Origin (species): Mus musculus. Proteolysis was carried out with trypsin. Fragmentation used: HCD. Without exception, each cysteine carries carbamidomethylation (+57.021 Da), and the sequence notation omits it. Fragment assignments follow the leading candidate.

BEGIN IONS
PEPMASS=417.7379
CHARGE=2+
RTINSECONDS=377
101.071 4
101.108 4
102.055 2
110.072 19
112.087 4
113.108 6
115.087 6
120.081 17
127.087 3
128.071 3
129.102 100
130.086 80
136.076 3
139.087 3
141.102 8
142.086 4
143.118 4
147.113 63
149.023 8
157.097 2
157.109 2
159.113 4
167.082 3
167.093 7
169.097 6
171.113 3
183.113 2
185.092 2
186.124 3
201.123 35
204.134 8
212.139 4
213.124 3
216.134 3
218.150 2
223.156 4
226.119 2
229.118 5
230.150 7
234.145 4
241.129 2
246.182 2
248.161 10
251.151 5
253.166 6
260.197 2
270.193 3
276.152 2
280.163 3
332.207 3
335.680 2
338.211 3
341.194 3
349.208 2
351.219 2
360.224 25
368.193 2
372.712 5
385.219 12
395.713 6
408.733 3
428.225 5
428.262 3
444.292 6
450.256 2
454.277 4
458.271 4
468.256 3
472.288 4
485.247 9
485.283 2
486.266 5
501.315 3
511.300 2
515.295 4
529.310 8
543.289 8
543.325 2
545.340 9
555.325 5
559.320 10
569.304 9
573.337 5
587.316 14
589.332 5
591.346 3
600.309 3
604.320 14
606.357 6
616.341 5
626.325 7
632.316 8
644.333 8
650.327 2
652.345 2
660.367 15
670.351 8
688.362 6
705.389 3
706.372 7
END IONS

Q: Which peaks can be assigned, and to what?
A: 147.113 [y1], 248.161 [y2], 349.208 [y3], 450.256 [y4], 606.357 [y5], 360.224 [y6^2], 229.118 [b2], 385.219 [b3], 486.266 [b4], 587.316 [b5], 688.362 [b6], 129.102 [y1-18], 130.086 [y1-17], 230.150 [y2-18], 589.332 [y5-17], 351.219 [y6-18^2], 368.193 [b3-17], 468.256 [b4-18], 569.304 [b5-18], 670.351 [b6-18], 335.680 [b6-18^2], 201.123 [a2], 458.271 [a4], 559.320 [a5], 660.367 [a6], 408.733 [precursor-18^2], 472.288 [LRTT internal], 101.108 [imm. K], 112.087 [imm. R-17]

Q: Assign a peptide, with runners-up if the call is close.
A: DLRTTTK (0.99)

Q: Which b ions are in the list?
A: b2, b3, b4, b5 and b6.